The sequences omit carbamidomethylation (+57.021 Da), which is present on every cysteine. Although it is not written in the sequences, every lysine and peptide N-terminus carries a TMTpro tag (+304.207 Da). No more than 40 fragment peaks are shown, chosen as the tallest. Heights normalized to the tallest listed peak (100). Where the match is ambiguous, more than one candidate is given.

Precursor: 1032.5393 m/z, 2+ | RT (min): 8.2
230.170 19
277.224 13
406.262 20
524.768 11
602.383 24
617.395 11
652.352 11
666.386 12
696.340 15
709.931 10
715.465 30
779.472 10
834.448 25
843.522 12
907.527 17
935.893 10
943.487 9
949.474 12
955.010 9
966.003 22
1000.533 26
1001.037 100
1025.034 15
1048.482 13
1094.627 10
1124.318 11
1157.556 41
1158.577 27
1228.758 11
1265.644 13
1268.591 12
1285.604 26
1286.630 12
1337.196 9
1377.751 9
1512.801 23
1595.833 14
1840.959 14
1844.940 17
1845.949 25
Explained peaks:
y11	1157.556
y12	1285.604
b1	406.262
b3	666.386
b4	779.472
b5	907.527
y12-17	1268.591
b3-64	602.383
b4-64	715.465
b5-64	843.522
Sequence: TM(+15.99)LLQPAGSLGSYSYR, probability 90%
Modified residues: oxidation on M2
Molecular formula: C85[13C]7H147N21[15N]2O28S
Error: -2.0 ppm
Bonds covered: 4 of 15
Protein's organism: Homo sapiens
Measured neutral mass: 2063.064 Da

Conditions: The sample is from Homo sapiens. Experimental condition: run type: fraction series; material: spinal cord tissue; extract: high-pH reversed-phase peptide fraction; fraction: 24. The digest was prepared with trypsin. Precursors were fragmented using HCD; instrument: Orbitrap Astral.